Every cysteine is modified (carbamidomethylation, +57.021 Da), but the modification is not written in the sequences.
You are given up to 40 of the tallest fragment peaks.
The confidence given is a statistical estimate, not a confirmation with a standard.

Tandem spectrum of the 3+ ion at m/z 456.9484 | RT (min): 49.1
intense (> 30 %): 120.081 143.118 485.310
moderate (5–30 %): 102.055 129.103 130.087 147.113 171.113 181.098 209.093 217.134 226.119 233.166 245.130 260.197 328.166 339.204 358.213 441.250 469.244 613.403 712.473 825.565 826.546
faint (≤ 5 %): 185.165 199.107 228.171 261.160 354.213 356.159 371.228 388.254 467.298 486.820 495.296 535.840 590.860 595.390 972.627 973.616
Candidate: GIEPFLVKPQIK, secure
Chemical formula: C66H109N15O16 | Calculated mass: 1367.8177 Da | Precursor error: +4.2 ppm | Backbone bonds with an ion: 9 of 11 | From protein: Autotransporter domain-containing protein (HMPREF9195_01204, A0AA87NRW3) | Location: 286-297 | Observed mass: 1367.823 Da
Fragment assignments:
147.113 → y1
260.197 → y2
388.254 → y3
485.310 → y4
613.403 → y5
712.473 → y6
825.565 → y7
972.627 → y8
486.820 → y8++
171.113 → b2
129.103 → y1-H2O
130.087 → y1-NH3
371.228 → y3-NH3
467.298 → y4-H2O
590.860 → y10-H2O++
143.118 → a2
217.134 → int. PF-CO
226.119 → int. PQ
228.171 → int. VK
233.166 → int. FL-CO
245.130 → int. PF
261.160 → int. FL
339.204 → int. PQI
354.213 → int. KPQ
358.213 → int. PFL
102.055 → E immonium
120.081 → F immonium

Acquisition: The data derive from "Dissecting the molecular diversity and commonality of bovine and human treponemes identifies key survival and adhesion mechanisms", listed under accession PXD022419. Experimental condition: material: cell pellet. The proteins had been digested by trypsin. Acquisition instrument: Q Exactive.